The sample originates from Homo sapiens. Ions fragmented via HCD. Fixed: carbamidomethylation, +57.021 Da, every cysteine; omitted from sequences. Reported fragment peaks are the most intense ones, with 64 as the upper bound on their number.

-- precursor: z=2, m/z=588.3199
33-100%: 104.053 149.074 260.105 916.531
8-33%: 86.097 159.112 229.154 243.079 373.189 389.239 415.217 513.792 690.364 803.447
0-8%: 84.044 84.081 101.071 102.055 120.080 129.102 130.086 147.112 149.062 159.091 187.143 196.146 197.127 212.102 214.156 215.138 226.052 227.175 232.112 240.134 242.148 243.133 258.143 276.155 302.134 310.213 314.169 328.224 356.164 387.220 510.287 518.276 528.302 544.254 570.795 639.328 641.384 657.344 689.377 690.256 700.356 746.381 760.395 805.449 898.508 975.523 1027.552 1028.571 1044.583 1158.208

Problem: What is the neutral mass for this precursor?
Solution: Mass (neutral) 1174.625 Da, computed as (m/z − 1.00728) × 2.

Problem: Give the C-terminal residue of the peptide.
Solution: K, that is, lysine.

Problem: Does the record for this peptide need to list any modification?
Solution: Negative.

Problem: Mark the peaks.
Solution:
immonium E-H2O: 84.044
immonium K-NH3: 84.081
immonium L/I: 86.097
immonium Q: 101.071
immonium E: 102.055
immonium M: 104.053
y1-H2O: 129.102
y1-NH3: 130.086
y1: 147.112
int LT-CO: 187.143
int LT-H2O: 197.127
int QL-CO: 214.156
int LT: 215.138
int LL: 227.175
a2: 232.112
int QL: 242.148
b2-NH3: 243.079
int EI: 243.133
y2-H2O: 258.143
b2: 260.105
y2: 276.155
int TAE: 302.134
int LLT-H2O: 310.213
int AEI: 314.169
int LLT: 328.224
b3-NH3: 356.164
b3: 373.189
y3: 389.239
int LTAE: 415.217
y9-H2O^2+: 513.792
y4: 518.276
y6: 690.364
y7: 803.447
y8: 916.531
y9: 1044.583

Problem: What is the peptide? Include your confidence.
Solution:
#1 MQLLTAEIEK | 0.99